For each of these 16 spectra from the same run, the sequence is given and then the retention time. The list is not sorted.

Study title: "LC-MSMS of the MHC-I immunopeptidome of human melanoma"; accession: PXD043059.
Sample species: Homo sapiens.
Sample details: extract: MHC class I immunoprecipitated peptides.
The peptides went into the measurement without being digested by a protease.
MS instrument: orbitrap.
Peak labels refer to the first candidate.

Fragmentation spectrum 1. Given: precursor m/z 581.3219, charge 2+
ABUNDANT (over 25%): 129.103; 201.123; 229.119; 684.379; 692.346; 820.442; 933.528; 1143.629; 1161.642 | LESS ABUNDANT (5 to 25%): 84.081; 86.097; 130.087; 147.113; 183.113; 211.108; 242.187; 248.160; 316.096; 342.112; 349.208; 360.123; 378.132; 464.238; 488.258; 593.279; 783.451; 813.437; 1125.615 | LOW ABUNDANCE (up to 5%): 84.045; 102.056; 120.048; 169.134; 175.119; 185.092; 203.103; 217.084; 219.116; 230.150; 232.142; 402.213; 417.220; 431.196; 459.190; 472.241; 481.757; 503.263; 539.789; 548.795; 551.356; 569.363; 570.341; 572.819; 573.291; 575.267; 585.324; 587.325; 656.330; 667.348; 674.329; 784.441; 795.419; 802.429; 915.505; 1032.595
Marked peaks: 84.045 immonium E-H2O, 84.081 immonium K-NH3, 86.097 immonium L/I, 102.056 a1, 129.103 y1-H2O, 130.087 y1-NH3, 147.113 y1, 185.092 int(TT-H2O), 201.123 a2, 203.103 int(TT), 211.108 b2-H2O, 217.084 int(DT), 229.119 b2, 230.150 y2-H2O, 242.187 int(IK), 248.160 y2, 349.208 y3, 402.213 y7-NH3^2+, 464.238 y4, 472.241 int(KVED), 551.356 b5-H2O, 569.363 b5, 575.267 y5-H2O, 593.279 y5, 674.329 y6-H2O, 692.346 y6, 795.419 b7-H2O, 802.429 y7-H2O, 813.437 b7, 820.442 y7, 933.528 y8, 1032.595 y9, 1161.642 precursor
Potential peptides:
* EVIKVEDTTK (0.99)
Further peaks fit a co-eluting peptide: ETM[+15.9949]VPVAGQGR, charge 2, m/z 580.79; its peaks: 175.119 y1, 232.142 y2, 378.132 b3, 417.220 y4, 488.258 y5, 587.325 y6, 684.379 y7, 783.451 y8
Recorded at 33.5 min

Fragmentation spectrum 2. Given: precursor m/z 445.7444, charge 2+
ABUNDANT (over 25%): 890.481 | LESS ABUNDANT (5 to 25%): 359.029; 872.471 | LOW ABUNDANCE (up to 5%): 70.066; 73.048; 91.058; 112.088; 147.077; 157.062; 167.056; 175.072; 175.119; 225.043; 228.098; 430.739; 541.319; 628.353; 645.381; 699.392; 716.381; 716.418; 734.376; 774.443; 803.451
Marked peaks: 112.088 immonium R-NH3, 147.077 a2, 157.062 b2-H2O, 175.072 b2, 175.119 y1, 228.098 b3-H2O, 541.319 y5-NH3, 628.353 y6-NH3, 645.381 y6, 699.392 y7-NH3, 716.418 y7, 803.451 y8, 890.481 precursor
Potential peptides:
* SSASGGIRR (0.99)
Recorded at 12.7 min

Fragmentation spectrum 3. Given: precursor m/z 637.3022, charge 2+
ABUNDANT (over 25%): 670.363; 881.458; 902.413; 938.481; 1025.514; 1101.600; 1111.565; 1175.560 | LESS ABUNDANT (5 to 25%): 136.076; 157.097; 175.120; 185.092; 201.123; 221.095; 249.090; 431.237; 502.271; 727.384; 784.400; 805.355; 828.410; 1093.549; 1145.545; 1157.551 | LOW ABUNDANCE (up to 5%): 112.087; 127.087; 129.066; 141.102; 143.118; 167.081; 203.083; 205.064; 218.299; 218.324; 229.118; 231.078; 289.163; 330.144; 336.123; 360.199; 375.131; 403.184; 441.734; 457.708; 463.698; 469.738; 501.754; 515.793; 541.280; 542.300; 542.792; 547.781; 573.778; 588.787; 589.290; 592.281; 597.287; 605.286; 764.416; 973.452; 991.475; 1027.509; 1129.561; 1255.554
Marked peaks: 112.087 immonium R-NH3, 175.120 y1, 185.092 b2-CH4SO, 221.095 a2, 231.078 b2-H2O, 249.090 b2, 289.163 y3, 336.123 b3, 360.199 y4, 375.131 b4-H2O, 431.237 y5, 502.271 y6, 670.363 y8, 727.384 y9, 784.400 y10, 881.458 y11, 938.481 y12, 1025.514 y13
Potential peptides:
* M[+15.9949]TSGPGGPAAAAGGR (0.99)
Recorded at 25.9 min

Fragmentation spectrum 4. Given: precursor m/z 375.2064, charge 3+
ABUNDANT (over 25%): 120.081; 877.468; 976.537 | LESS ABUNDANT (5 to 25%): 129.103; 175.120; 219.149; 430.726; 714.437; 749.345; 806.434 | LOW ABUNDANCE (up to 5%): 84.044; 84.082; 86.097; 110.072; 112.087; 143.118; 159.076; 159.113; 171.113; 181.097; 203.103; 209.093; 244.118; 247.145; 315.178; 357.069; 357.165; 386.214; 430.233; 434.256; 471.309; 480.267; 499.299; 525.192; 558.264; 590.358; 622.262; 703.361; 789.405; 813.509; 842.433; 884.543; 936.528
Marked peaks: 84.044 immonium E-H2O, 84.082 immonium K-NH3, 112.087 immonium R-NH3, 120.081 immonium F, 143.118 int(VA-CO), 159.076 int(AS), 171.113 int(VA), 175.120 y1, 219.149 a2, 247.145 b2, 430.233 y7-H2O^2+, 430.726 y7-NH3^2+, 434.256 y3, 590.358 y4, 789.405 y6-NH3, 806.434 y6, 877.468 y7, 976.537 y8
Potential peptides:
* FVASERKMR (0.98)
Recorded at 21.1 min

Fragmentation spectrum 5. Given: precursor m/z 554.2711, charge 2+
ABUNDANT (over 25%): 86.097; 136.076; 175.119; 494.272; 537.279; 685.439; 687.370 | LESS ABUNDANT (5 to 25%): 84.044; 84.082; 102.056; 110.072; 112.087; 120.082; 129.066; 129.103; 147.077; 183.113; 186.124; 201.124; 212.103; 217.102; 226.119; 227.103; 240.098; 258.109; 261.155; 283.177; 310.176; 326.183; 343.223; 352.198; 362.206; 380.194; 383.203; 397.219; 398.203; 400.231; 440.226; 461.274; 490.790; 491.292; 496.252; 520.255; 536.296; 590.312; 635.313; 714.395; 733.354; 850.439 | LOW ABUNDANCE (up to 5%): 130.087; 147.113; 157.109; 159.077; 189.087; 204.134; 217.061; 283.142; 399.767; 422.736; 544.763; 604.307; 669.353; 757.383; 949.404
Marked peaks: 84.044 immonium E-H2O, 84.082 immonium K-NH3, 102.056 a1, 129.103 y1-H2O, 130.087 y1-NH3, 136.076 immonium Y, 147.113 y1, 186.124 y2-H2O, 204.134 y2, 240.098 b2-H2O, 258.109 b2, 362.206 y4, 461.274 y5, 590.312 y6, 669.353 y7-H2O, 687.370 y7, 850.439 y8
Potential peptides:
* EQYPEVGTGK (0.99)
Recorded at 35.9 min

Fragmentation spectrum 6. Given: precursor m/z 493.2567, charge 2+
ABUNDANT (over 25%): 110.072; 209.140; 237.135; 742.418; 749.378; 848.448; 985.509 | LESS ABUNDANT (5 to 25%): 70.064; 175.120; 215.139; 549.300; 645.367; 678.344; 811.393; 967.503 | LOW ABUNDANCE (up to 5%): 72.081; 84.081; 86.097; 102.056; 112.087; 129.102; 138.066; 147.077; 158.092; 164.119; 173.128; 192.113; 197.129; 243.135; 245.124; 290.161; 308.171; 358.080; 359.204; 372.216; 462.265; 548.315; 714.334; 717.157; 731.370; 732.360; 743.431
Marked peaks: 72.081 immonium V, 86.097 immonium L/I, 102.056 immonium E, 110.072 immonium H, 112.087 immonium R-NH3, 158.092 y1-NH3, 175.120 y1, 209.140 a2, 237.135 b2, 245.124 y2-NH3, 290.161 b3-H2O, 308.171 b3, 462.265 y4, 549.300 y5, 678.344 y6, 731.370 y7-H2O, 732.360 y7-NH3, 749.378 y7, 811.393 b8, 848.448 y8, 985.509 precursor
Potential peptides:
* HVAESSLSR (0.99)
Recorded at 19.6 min

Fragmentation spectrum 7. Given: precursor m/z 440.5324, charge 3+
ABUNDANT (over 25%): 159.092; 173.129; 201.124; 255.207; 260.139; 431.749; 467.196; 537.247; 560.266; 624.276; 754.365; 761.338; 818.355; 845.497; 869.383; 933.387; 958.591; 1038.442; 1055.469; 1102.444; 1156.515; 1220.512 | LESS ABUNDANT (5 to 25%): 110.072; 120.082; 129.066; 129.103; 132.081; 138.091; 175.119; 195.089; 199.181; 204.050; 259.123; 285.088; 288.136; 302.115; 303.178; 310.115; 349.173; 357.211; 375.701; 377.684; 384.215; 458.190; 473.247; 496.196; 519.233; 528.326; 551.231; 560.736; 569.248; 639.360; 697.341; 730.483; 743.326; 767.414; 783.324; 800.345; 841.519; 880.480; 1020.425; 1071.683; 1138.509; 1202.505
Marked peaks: 110.072 immonium H, 159.092 immonium W, 173.129 a2, 175.119 y1, 195.089 int(GH), 201.124 b2, 260.139 int(TW-CO), 288.136 int(TW), 302.115 int(WD), 310.115 int(DGH), 458.190 y9-H2O^2+, 467.196 y9^2+, 473.247 y5-CH4SO, 496.196 int(WDGH), 519.233 y5-H2O, 537.247 y5, 551.231 y10-H2O^2+, 624.276 y6, 697.341 y7-CH4SO, 743.326 y7-H2O, 754.365 y8-CH4SO, 761.338 y7, 800.345 y8-H2O, 818.355 y8, 869.383 y9-CH4SO, 933.387 y9, 1055.469 y10-CH4SO, 1102.444 y10-NH3, 1156.515 y11-CH4SO, 1202.505 y11-H2O, 1220.512 y11
Potential peptides:
* VTWDGHSGSM[+15.9949]AR (0.99)
Recorded at 28.5 min

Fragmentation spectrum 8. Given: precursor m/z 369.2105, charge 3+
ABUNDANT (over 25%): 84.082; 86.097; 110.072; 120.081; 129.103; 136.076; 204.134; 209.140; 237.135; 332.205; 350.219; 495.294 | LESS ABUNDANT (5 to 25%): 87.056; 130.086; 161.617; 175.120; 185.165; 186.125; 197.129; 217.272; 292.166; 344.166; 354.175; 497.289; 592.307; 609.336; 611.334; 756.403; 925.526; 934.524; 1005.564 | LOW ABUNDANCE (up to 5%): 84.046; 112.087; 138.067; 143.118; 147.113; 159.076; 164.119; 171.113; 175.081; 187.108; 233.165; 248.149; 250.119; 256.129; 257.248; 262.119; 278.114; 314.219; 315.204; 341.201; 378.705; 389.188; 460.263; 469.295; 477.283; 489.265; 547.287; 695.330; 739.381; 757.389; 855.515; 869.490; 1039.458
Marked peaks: 84.082 immonium K-NH3, 86.097 immonium L/I, 87.056 immonium N, 110.072 immonium H, 120.081 immonium F, 129.103 y1-H2O, 130.086 y1-NH3, 136.076 immonium Y, 147.113 y1, 186.125 y2-H2O, 187.108 y2-NH3, 204.134 y2, 209.140 a2, 237.135 b2, 248.149 y4^2+, 250.119 int(NY-CO), 262.119 int(FN), 278.114 int(NY), 292.166 int(YK), 314.219 y3-H2O, 315.204 y3-NH3, 332.205 b3-H2O, 350.219 b3, 378.705 y6^2+, 469.295 a4, 477.283 y4-H2O, 495.294 y4, 497.289 b4, 592.307 y5-NH3, 609.336 y5, 611.334 b5, 739.381 y6-NH3, 756.403 y6, 869.490 y7
Potential peptides:
* HVIFNYKGK (0.99)
Recorded at 34.7 min

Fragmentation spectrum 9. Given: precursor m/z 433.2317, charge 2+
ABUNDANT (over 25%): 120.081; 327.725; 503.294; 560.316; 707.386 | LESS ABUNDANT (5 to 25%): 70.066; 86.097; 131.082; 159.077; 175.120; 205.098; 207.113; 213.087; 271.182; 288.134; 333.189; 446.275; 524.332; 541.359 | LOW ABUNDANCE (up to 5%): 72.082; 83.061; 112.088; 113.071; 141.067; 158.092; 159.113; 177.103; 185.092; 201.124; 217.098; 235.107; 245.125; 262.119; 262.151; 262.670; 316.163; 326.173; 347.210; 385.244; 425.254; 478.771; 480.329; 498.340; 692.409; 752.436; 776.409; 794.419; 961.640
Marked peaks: 86.097 immonium L/I, 112.088 immonium R-NH3, 120.081 immonium F, 131.082 a2, 141.067 b2-H2O, 158.092 y1-NH3, 159.077 b2, 175.120 y1, 177.103 int(FG-CO), 205.098 int(FG), 207.113 int(SF-CO), 217.098 int(SF-H2O), 235.107 int(SF), 245.125 y2-NH3, 262.119 int(FGG), 262.151 y2, 288.134 b3-H2O, 316.163 y3-NH3, 333.189 y3, 446.275 y4, 503.294 y5, 560.316 y6, 707.386 y7, 776.409 y8-H2O, 794.419 y8
Potential peptides:
* ASFGGLASR (0.99)
Recorded at 44.6 min

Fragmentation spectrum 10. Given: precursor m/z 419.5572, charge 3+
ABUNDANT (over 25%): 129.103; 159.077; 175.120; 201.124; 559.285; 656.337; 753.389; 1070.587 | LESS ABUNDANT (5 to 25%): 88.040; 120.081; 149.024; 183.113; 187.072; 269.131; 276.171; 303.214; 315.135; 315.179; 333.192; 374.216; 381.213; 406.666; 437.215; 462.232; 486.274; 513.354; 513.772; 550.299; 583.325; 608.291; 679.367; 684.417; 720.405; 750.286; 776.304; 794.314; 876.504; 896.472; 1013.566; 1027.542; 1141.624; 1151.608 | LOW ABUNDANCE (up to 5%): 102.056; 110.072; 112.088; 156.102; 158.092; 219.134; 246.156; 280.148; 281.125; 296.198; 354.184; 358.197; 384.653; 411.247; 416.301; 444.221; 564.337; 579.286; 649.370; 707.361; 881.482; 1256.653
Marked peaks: 88.040 a1, 110.072 immonium H, 112.088 immonium R-NH3, 120.081 immonium F, 158.092 y1-NH3, 159.077 a2, 175.120 y1, 187.072 b2, 269.131 b5^2+, 354.184 b7^2+, 381.213 y10^3+, 437.215 y3, 550.299 y4, 608.291 b6, 649.370 y5, 679.367 a7, 707.361 b7, 720.405 y6, 876.504 y7, 1013.566 y8, 1070.587 y9, 1141.624 y10, 1256.653 precursor
Potential peptides:
* DAGHRAVIFDR (0.99)
Recorded at 38.9 min

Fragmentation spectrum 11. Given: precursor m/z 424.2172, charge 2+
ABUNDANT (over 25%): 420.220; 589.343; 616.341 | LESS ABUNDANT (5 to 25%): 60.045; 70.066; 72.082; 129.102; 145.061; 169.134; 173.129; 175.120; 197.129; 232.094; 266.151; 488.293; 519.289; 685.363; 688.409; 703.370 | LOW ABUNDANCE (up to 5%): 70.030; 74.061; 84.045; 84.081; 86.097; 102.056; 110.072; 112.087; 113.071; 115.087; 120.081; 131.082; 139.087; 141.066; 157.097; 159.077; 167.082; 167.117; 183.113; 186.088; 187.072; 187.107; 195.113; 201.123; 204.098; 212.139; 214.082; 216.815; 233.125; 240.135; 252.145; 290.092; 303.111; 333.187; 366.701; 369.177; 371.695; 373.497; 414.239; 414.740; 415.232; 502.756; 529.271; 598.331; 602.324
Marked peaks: 60.045 a1, 70.066 immonium P, 72.082 immonium V, 74.061 immonium T, 112.087 immonium R-NH3, 131.082 int(TG-CO), 141.066 int(TG-H2O), 145.061 b2, 159.077 int(TG), 169.134 int(PV-CO), 175.120 y1, 187.107 int(VS), 197.129 int(PV), 204.098 a3, 214.082 b3-H2O, 232.094 b3, 333.187 y3, 371.695 y8-H2O^2+, 420.220 y4, 519.289 y5, 598.331 y6-H2O, 616.341 y6, 685.363 y7-H2O, 703.370 y7
Potential peptides:
* SGSPVSTGR (0.99)
Recorded at 19.9 min

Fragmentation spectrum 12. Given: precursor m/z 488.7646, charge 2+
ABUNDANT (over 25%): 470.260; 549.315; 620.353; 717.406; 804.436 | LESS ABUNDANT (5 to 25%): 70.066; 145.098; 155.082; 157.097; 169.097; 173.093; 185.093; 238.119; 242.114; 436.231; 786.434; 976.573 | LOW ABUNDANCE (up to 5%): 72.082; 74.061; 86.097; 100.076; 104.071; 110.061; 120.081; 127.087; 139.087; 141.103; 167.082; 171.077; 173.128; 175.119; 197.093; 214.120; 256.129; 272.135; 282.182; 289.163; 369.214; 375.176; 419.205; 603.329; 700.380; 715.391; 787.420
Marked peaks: 70.066 immonium P, 74.061 immonium T, 86.097 immonium L/I, 120.081 immonium F, 141.103 int(PA-CO), 145.098 a2, 155.082 b2-H2O, 157.097 int(SP-CO), 167.082 int(SP-H2O), 169.097 int(PA), 173.093 b2, 175.119 y1, 185.093 int(SP), 238.119 int(SPA-H2O), 242.114 b3-H2O, 256.129 int(SPA), 272.135 y2-NH3, 282.182 int(PAL), 289.163 y2, 369.214 int(SPAL), 419.205 y3-NH3, 436.231 y3, 549.315 y4, 603.329 y5-NH3, 620.353 y5, 700.380 y6-NH3, 717.406 y6, 786.434 y7-H2O, 804.436 y7
Potential peptides:
* ATSPALFNR (0.99)
Recorded at 49.3 min

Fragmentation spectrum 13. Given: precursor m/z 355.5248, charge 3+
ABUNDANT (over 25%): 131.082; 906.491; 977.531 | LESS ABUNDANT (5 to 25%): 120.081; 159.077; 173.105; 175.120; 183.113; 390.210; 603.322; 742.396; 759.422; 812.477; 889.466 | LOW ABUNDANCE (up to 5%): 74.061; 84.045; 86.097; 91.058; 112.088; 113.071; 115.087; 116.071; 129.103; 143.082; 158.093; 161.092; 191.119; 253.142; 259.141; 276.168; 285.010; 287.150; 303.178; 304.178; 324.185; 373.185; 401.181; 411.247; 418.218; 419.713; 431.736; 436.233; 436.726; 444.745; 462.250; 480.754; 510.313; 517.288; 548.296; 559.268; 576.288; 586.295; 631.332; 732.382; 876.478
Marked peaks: 74.061 immonium T, 112.088 immonium R-NH3, 120.081 immonium F, 131.082 a2, 158.093 y1-NH3, 159.077 b2, 175.120 y1, 259.141 y2-NH3, 276.168 y2, 304.178 int(FR), 373.185 y3-NH3, 390.210 y3, 418.218 int(FRN), 436.726 b8-H2O^2+, 444.745 y7-H2O^2+, 462.250 b4, 480.754 y8-NH3^2+, 517.288 int(FRNV), 548.296 a5, 559.268 b5-NH3, 576.288 b5, 586.295 y5-NH3, 603.322 y5, 742.396 y6-NH3, 759.422 y6, 889.466 y7-NH3, 906.491 y7, 977.531 y8
Potential peptides:
* SAFRNVNTR (0.99)
Recorded at 23.9 min

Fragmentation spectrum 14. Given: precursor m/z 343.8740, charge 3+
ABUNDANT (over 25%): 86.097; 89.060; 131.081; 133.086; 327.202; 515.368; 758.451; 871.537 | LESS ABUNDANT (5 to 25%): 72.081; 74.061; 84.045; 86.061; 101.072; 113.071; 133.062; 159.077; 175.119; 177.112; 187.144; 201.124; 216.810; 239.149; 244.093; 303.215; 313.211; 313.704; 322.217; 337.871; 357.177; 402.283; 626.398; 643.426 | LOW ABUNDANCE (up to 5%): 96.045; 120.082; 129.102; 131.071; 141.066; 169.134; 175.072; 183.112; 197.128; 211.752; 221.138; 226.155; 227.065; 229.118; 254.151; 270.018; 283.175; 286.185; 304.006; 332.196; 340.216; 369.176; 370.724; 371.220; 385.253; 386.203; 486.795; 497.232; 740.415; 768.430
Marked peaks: 72.081 immonium V, 74.061 immonium T, 84.045 immonium Q-NH3, 86.097 immonium L/I, 101.072 immonium Q, 131.081 a2, 141.066 b2-H2O, 159.077 b2, 175.119 y1, 201.124 int(ID-CO), 229.118 int(ID), 244.093 int(DQ), 254.151 b3-H2O, 286.185 y2-NH3, 303.215 y2, 313.704 y5-NH3^2+, 322.217 y5^2+, 337.871 precursor-H2O^3+, 357.177 int(IDQ), 369.176 b4-H2O, 370.724 y6-H2O^2+, 371.220 y6-NH3^2+, 385.253 y3-NH3, 402.283 y3, 486.795 y8^2+, 497.232 b5-H2O, 515.368 y4, 626.398 y5-NH3, 643.426 y5, 758.451 y6, 871.537 y7
Potential peptides:
* GTIDQLVKR (0.99)
Recorded at 45.5 min

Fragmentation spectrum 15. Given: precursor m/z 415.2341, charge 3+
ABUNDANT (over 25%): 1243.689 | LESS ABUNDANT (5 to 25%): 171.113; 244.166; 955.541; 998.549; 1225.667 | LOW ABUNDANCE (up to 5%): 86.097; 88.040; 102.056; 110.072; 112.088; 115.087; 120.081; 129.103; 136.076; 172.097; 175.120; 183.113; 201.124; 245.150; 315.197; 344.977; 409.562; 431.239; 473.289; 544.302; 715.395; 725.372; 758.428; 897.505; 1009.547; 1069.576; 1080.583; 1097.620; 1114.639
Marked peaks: 86.097 immonium L/I, 102.056 a1, 112.088 immonium R-NH3, 175.120 y1, 201.124 a2, 315.197 y5^2+, 409.562 precursor-NH3^3+, 473.289 y4, 758.428 y6, 897.505 y7-NH3, 955.541 b8, 998.549 y8-NH3, 1069.576 b9, 1097.620 y9-NH3, 1114.639 y9, 1243.689 precursor
Potential peptides:
* EVTRERAINR (0.99)
Recorded at 17.3 min

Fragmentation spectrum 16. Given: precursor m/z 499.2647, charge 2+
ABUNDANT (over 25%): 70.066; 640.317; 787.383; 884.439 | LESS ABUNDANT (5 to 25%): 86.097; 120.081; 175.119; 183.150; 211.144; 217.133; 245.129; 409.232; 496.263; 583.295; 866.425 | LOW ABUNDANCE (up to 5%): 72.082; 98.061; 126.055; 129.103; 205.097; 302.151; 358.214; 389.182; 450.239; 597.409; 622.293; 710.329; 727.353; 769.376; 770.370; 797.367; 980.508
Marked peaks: 70.066 immonium P, 86.097 immonium L/I, 120.081 immonium F, 175.119 y1, 183.150 a2, 205.097 int(FG), 211.144 b2, 217.133 int(PF-CO), 245.129 int(PF), 302.151 int(PFG), 358.214 b3, 389.182 int(PFGS), 409.232 y3, 496.263 y4, 583.295 y5, 640.317 y6, 769.376 y7-H2O, 787.383 y7, 866.425 y8-H2O, 884.439 y8
Potential peptides:
* LPFGSSPHR (0.99)
Recorded at 39.3 min